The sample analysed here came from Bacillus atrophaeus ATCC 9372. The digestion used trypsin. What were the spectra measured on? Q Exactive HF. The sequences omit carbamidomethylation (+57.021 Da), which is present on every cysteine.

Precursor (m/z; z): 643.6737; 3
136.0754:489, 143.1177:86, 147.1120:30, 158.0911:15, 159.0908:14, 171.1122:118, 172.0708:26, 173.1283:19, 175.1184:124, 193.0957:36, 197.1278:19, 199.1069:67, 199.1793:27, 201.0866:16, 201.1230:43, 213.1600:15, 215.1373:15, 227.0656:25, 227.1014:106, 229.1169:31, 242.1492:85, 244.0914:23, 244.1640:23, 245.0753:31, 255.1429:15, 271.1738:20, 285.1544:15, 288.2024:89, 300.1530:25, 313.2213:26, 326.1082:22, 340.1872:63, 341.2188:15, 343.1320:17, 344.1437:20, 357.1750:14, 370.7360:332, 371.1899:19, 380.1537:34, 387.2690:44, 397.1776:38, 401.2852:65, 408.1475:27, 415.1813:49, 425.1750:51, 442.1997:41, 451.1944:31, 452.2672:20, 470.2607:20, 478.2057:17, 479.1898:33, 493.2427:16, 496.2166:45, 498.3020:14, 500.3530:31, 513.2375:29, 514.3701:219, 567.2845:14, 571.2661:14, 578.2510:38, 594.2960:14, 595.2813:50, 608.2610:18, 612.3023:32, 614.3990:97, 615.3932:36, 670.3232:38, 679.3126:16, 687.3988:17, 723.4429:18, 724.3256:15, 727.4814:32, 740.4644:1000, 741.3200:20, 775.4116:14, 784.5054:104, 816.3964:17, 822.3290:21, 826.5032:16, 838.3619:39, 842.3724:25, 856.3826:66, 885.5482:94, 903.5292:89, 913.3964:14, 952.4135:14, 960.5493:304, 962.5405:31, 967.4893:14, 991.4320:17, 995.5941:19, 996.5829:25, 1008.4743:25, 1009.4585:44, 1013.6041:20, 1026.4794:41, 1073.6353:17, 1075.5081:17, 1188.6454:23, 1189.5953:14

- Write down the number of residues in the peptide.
  18 residues.

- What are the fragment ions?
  {"y1 +R": 175.12, "y2 +L": 288.20, "y3 +I": 401.29, "y4 +L": 514.37, "y6 +PE": 740.46, "y6++": 370.74, "y7 +Y": 903.53, "y7++": 452.27, "y8 +G": 960.55, "y9 +I": 1073.64, "y10 +D": 1188.65, "b2 +GN": 172.07, "b4 +GN": 343.13, "b5 +V": 442.20, "b6 +A": 513.24, "b7 +V": 612.30, "b9 +ED": 856.38, "b11 +IG": 1026.48, "y1-NH3": 158.09, "y2-NH3": 271.17, "y6-NH3": 723.44, "b4-NH3": 326.11, "b5-NH3": 425.18, "b6-NH3": 496.22, "b7-H2O": 594.30, "b7-NH3": 595.28, "b8-NH3": 724.33, "b9-H2O": 838.36, "b11-H2O": 1008.47, "b11-NH3": 1009.46, "internal PE-CO": 199.11, "internal VE-CO": 201.12, "internal ED-H2O": 227.07, "internal PE": 227.10, "internal VE": 229.12, "internal ED": 245.08, "internal NVA": 285.15, "internal AVE": 300.15, "internal PEL": 340.19, "internal VED": 344.14, "internal AVED": 415.18, "imm(Y)": 136.08}

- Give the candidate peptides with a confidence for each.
  GNGNVAVEDIGYPELILR (0.99)
Another precursor seems to contribute: VAAVEAEGDAQTGINIVLR, 3+, precursor 642.68. Ions: b2 171.11, b3 242.15, b4 341.22, y3 387.27, b5 470.26, y4 500.35, y5 614.40, y6 727.48, y7 784.51, y8 885.55, y9 1013.60